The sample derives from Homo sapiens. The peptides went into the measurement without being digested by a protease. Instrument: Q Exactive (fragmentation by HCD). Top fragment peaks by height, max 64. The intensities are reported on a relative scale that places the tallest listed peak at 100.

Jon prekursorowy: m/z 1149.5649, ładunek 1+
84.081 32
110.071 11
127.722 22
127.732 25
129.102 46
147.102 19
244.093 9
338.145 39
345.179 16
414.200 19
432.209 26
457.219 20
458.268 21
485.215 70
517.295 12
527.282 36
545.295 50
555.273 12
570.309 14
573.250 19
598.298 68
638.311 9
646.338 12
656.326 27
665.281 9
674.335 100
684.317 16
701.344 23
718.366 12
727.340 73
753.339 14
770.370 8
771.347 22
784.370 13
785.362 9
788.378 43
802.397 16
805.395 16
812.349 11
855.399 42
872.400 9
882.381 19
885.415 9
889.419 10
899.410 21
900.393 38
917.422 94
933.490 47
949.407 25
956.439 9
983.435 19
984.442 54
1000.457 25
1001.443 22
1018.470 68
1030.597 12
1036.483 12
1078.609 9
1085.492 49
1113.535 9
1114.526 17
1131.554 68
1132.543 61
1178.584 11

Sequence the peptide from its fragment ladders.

Converting the precursor at m/z 1149.5649 (1+) to neutral mass gives 1148.558 Da.

The y ladder begins at 19.018 (water plus a proton) and is read from the C-terminus:
y ion 718.366: +699.348 = a gap, not read here
y ion 805.395: +87.029 = S
y ion 933.490: +128.095 = K
Going from the last y ion to the whole peptide (MH+): 216.07 = maybe C + L/I, or D + T, or E + S; order not shown

The b series is read from the N-terminus and starts from a proton (1.007):
b ion 345.179: +344.172 = a gap, not read here
b ion 432.209: +87.030 = S
b ion 545.295: +113.086 = L/I
b ion 674.335: +129.040 = E
b ion 788.378: +114.043 = N
b ion 917.422: +129.044 = E
b ion 1018.470: +101.048 = T
From: last b ion; to: whole peptide (MH+ - H2O); difference: 113.08 = L/I

Putting the steps together: [216.07 Da]KSLENETL. This is not a full sequence. L stands for leucine or isoleucine, which have the same mass.

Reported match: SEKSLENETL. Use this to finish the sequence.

- SE: calculated 216.075, observed 216.07
The whole peptide comes to 1148.556 Da, against 1148.558 measured.

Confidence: 99%
Peak assignments:
| m/z | ion |
|---|---|
| 84.081 | immonium K-NH3 |
| 244.093 | internal-EN |
| 345.179 | b3 |
| 432.209 | b4 |
| 517.295 | a5 |
| 527.282 | b5-H2O |
| 545.295 | b5 |
| 646.338 | a6 |
| 656.326 | b6-H2O |
| 674.335 | b6 |
| 701.344 | y6-NH3 |
| 718.366 | y6 |
| 770.370 | b7-H2O |
| 771.347 | b7-NH3 |
| 788.378 | b7 |
| 805.395 | y7 |
| 899.410 | b8-H2O |
| 900.393 | b8-NH3 |
| 917.422 | b8 |
| 933.490 | y8 |
| 1000.457 | b9-H2O |
| 1001.443 | b9-NH3 |
| 1018.470 | b9 |
| 1131.554 | precursor-H2O |
| 1132.543 | precursor-NH3 |